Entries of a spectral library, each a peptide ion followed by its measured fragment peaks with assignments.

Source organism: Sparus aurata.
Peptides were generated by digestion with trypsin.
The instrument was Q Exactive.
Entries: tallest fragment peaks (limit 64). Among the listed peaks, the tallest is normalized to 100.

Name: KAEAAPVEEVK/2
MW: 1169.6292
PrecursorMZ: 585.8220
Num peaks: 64
84.045 10 Imm-E-H2O
84.082 100 Imm-K-NH3
86.097 29
87.056 4
101.072 7
101.108 9 a1
102.056 10 Imm-E
110.072 99
112.087 4
129.103 89 y1-H2O
130.087 22 y1-NH3
147.113 29 y1
155.093 4
155.118 12
167.082 4
168.077 4
169.134 9
175.119 12
182.129 5 b2-H2O
183.113 8 b2-NH3
185.092 6
197.129 6
200.140 12 b2
201.088 4
225.099 11
246.182 23 y2
260.197 4
262.130 6
272.124 4 internal-AEA
278.125 6
298.097 9
305.136 6
306.120 11
311.172 5 b3-H2O
323.146 6
326.170 6 internal-PVE
343.209 7
354.141 4
357.213 4 y3-H2O
375.224 5 y3
400.219 6 b4
454.231 4 b5-NH3
455.214 11 internal-PVEE
471.257 11 b5
504.266 6 y4
545.804 4
554.280 6 internal-PVEEV
569.304 5
575.805 6
577.309 5 prec-NH3++
617.814 7
667.376 5 b7
674.844 4
700.389 24 y6
715.873 34
746.869 5
771.425 11 y7
796.418 6 b8
812.297 6
842.464 11 y8
873.467 4
925.461 8 b9
971.506 16 y9
1042.542 15 y10
Conf.: confident, 99%

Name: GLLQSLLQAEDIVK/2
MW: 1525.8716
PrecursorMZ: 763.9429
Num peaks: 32
116.558 30
125.921 28
129.102 50 y1-H2O
131.118 32
143.118 52 a2
156.717 28
171.113 42 b2
191.883 33
194.405 31
198.756 31
199.181 37 internal-LL-CO
227.176 40 internal-LL
242.149 70 internal-LQ
246.181 31 y2
254.501 30
280.933 33
284.196 51 b3
425.169 30
442.233 49
444.170 36 internal-QAED
474.292 55 y4
525.698 33
674.369 58 y6
735.200 35
785.405 48 y7-NH3
802.427 53 y7
915.511 100 y8
927.100 39
959.183 41
1028.587 58 y9
1045.627 47
1115.627 72 y10
Conf.: confident, 99%

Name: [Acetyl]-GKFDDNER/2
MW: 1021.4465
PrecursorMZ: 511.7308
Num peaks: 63
72.082 100
74.061 2
78.918 2
84.045 7 Imm-E-H2O
84.081 3 Imm-K-NH3
86.097 7
87.356 2
92.490 7
101.072 4
101.364 2
102.056 3 Imm-E
110.072 5
115.294 2
117.103 34
120.077 2
136.076 2
152.071 2
155.081 2
155.118 2
157.097 3
158.093 3 y1-NH3
175.119 21 y1
185.165 2
187.071 2
189.066 3
190.133 2
191.082 4
194.073 2
194.081 8
200.139 4 a2
201.066 2
201.087 3
203.652 2
205.100 3
211.108 14 b2-NH3
216.134 3
217.548 3
221.101 2
228.134 15 b2
231.191 2
238.619 2
243.077 2
246.127 7
269.125 2
271.072 2
292.745 2
295.350 2
304.162 4 y2
304.432 2
375.199 21 b3
376.988 2
452.686 2
453.190 8
490.226 9 b4
559.250 2
577.258 22
616.187 2
686.273 2
701.257 2
735.333 2
777.314 4 y6-H2O
793.312 3
795.325 6 y6
Conf.: confident, 99%